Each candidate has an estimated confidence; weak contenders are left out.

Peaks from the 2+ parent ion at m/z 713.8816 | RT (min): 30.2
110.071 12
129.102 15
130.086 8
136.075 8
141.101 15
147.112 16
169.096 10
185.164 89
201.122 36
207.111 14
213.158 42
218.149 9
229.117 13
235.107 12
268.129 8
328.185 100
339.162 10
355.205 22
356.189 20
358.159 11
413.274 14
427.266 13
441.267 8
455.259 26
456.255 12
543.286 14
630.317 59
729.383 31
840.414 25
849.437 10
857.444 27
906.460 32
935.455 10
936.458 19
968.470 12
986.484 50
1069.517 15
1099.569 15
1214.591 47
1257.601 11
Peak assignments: y1 (147.112), y2 (218.149), y3 (355.205), y4 (456.255), y5 (543.286), y6 (630.317), y7 (729.383), y8 (857.444), y9 (986.484), y10 (1099.569), y11 (1214.591), b2 (213.158), b3 (328.185), b4 (441.267), y1-H2O (129.102), y1-NH3 (130.086), y2-NH3 (201.122), y7-H2O^2 (356.189), y8-NH3 (840.414), y9-H2O (968.470), a2 (185.164), a4 (413.274), internal DI (229.117), internal DIE (358.159), imm H (110.071)
Candidate: LVDIEQVSSTHAK, near certain
Mods: none; Formula: C61H103N17O22; Monoisotopic mass: 1425.7464 Da; Explained intensity: 77%; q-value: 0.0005; Neutral mass: 1425.749 Da
Probable co-eluting peptide: APSTYGGGLSVSSSR/2 at m/z 713.35, with b2 (169.096), y9 (849.437), y10 (906.460), y11 (1069.517), y13 (1257.601)

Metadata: enzyme=trypsin. These spectra were measured on Q Exactive HF-X.